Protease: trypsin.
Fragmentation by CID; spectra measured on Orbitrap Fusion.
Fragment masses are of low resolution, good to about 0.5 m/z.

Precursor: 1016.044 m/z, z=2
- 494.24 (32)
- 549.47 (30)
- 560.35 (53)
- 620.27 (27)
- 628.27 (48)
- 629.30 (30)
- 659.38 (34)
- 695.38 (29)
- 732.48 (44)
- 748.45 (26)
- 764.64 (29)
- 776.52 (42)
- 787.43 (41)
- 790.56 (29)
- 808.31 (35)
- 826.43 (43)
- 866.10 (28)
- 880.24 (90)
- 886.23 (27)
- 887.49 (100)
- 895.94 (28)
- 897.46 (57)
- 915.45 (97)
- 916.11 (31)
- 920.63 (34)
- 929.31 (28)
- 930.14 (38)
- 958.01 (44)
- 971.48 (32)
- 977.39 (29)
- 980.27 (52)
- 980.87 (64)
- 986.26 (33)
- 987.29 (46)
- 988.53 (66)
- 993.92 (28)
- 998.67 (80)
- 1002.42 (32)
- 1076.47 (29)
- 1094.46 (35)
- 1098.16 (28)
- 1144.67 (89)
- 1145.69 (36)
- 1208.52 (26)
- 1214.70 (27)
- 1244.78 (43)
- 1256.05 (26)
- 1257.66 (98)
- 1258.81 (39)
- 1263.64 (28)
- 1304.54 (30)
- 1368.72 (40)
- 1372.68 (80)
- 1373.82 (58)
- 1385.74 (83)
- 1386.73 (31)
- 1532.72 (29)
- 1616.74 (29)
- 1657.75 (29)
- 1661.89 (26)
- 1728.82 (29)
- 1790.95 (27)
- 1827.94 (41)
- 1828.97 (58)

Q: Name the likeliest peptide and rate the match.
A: LQQEFQLTQQQVADAVGK (prob. 99%)

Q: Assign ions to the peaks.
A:
- 560.35: y(6)
- 628.27: b(5)-H2O
- 659.38: y(7)
- 787.43: y(8)
- 887.49: b(7)
- 895.94: y(16)²⁺
- 915.45: y(9)
- 971.48: b(8)-NH3
- 988.53: b(8)
- 1144.67: y(11)
- 1145.69: y(11) M+1
- 1244.78: b(10)
- 1257.66: y(12)
- 1258.81: y(12) M+1
- 1372.68: b(11)
- 1373.82: b(11) M+1
- 1385.74: y(13)
- 1386.73: y(13) M+1
- 1532.72: y(14)
- 1657.75: b(14)
- 1661.89: y(15)
- 1728.82: b(15)
- 1827.94: b(16)
- 1828.97: b(16) M+1

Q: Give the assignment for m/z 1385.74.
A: At m/z 1385.74: y(13), corresponding to the last 13 residues (QLTQQQVADAVGK), charge 1+.

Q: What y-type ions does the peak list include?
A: y6, y7, y8, y9, y11, y12, y13, y14, y15 and y16.

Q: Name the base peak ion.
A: The signal at m/z 887.49 is annotated b(7): the first 7 residues (LQQEFQL), charge 1+.